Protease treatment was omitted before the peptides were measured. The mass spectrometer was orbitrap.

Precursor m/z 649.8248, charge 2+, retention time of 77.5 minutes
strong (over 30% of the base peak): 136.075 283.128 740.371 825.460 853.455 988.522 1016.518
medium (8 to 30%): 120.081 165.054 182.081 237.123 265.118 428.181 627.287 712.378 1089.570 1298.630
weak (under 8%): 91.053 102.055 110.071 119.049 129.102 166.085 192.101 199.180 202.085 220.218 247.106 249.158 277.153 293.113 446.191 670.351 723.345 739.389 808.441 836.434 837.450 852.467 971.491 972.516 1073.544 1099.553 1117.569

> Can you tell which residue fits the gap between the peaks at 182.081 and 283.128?
The interval measures 101.047 and matches threonine (T), residue mass 101.048.

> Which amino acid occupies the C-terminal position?
Y, tyrosine.

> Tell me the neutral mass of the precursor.
The value is 1297.635 Da, the product of (m/z − 1.00728) and 2.

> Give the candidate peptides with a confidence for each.
RYYSGLIYTY [99%]

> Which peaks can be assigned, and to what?
imm(Y) = 136.075, y_1 = 182.081, internal-IY-CO = 249.158, y_2-H2O = 265.118, internal-IY = 277.153, y_2 = 283.128, y_3-H2O = 428.181, y_3 = 446.191, b_5 = 627.287, a_6 = 712.378, b_6-NH3 = 723.345, b_6 = 740.371, a_7 = 825.460, b_7-NH3 = 836.434, b_7 = 853.455, a_8 = 988.522, b_8 = 1016.518, a_9 = 1089.570, b_9-H2O = 1099.553, b_9 = 1117.569

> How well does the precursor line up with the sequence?
Theoretical m/z 649.8244; mass error +0.6 ppm.

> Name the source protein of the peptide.
Myosin-10 (MYH10, P35580), residues 108 to 117 (not unique: other genes encoding it, 2).

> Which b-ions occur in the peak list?
b5, b6, b7, b8 and b9.

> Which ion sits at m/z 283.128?
m/z 283.128, ion y_2, the last 2 residues (TY), charge 1+.